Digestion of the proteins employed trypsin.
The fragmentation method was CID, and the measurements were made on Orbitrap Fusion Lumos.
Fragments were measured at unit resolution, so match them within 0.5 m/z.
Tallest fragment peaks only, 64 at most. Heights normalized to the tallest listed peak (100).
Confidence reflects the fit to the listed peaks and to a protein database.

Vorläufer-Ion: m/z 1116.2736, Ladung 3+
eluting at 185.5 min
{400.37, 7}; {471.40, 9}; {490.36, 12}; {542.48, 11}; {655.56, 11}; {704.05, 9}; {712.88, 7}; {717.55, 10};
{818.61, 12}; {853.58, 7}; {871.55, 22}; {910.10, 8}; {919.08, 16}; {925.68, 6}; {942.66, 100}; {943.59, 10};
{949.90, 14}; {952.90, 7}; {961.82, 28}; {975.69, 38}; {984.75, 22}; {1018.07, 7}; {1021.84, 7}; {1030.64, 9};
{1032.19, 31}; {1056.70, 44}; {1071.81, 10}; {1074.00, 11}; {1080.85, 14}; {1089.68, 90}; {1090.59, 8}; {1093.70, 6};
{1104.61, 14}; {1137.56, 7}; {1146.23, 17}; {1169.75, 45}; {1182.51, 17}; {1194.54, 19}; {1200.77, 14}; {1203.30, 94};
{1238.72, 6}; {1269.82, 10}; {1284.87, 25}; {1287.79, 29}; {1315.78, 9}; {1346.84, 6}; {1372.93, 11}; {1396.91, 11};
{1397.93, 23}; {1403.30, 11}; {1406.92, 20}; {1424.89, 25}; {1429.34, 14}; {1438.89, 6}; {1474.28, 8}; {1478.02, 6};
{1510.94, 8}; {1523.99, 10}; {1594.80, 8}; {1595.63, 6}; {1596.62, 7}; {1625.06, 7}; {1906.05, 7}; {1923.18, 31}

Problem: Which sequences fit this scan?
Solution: (+229.16)-AVAALSEISESHPNSNLLDLNPQNINK(+229.16)
Match probability: 99%

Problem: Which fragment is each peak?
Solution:
mz,ion
400.37,b2
471.40,b3
490.36,y2
542.48,b4
655.56,b5
712.88,b12 2+
717.55,y4
818.61,b14 2+
871.55,b7
910.10,b16-H2O 2+
919.08,b16 2+
925.68,y6-NH3
942.66,y6
943.59,y6 isotope
975.69,b17 2+
984.75,b8
1021.84,y16-H2O 2+
1030.64,y16 2+
1032.19,b18 2+
1056.70,y7
1071.81,b9
1074.00,y17 2+
1080.85,b19-H2O 2+
1089.68,b19 2+
1146.23,b20 2+
1169.75,y8
1182.51,y19 2+
1200.77,b10
1203.30,b21 2+
1238.72,y20 2+
1269.82,b11-H2O
1284.87,y9
1287.79,b11
1315.78,b23 2+
1346.84,y22 2+
1372.93,b24 2+
1396.91,a12
1397.93,y10
1403.30,y23 2+
1406.92,b12-H2O
1424.89,b12
1429.34,b25 2+
1438.89,y24 2+
1474.28,y25 2+
1510.94,y11
1523.99,y26 2+
1625.06,y12
1906.05,y15-NH3
1923.18,y15

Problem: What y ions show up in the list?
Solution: y2, y4, y6, y7, y8, y9, y10, y11, y12, y15, y16, y17, y19, y20, y22, y23, y24, y25 and y26.

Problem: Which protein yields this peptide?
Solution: AP-2 complex subunit beta (AP2B1, P63010), residues 180 to 206.

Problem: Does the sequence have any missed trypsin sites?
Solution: None present.